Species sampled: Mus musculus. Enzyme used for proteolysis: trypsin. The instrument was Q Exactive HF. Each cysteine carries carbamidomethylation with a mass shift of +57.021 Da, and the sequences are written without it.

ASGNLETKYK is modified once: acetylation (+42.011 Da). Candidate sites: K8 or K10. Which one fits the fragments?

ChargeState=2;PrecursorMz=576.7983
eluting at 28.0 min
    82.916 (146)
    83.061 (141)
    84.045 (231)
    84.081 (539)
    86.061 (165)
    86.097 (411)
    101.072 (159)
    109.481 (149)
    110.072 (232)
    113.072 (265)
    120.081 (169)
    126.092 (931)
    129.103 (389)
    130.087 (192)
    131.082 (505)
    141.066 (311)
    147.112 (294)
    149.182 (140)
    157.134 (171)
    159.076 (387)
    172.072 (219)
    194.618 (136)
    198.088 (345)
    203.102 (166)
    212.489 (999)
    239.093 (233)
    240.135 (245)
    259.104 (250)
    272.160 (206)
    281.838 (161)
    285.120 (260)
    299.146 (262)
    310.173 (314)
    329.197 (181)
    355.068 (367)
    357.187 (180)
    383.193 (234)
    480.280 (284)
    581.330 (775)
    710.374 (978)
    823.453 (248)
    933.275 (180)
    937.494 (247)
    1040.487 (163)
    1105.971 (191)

The fragment evidence, y1 at 147.112 and y2 at 310.173, agrees with K8 but not with K10. The modification lies on K8, hence ASGNLETK[+42.0106]YK.

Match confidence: 99%
Ions assigned: 84.05 immonium E-H2O | 84.08 immonium K-NH3 | 86.10 immonium L/I | 126.09 immonium K(ac)-NH3 | 129.10 y1-H2O | 130.09 y1-NH3 | 131.08 a2 | 141.07 b2-H2O | 147.11 y1 | 159.08 b2 | 198.09 b3-H2O | 259.10 internal SGN | 310.17 y2 | 480.28 y3 | 581.33 y4 | 710.37 y5 | 823.45 y6 | 937.49 y7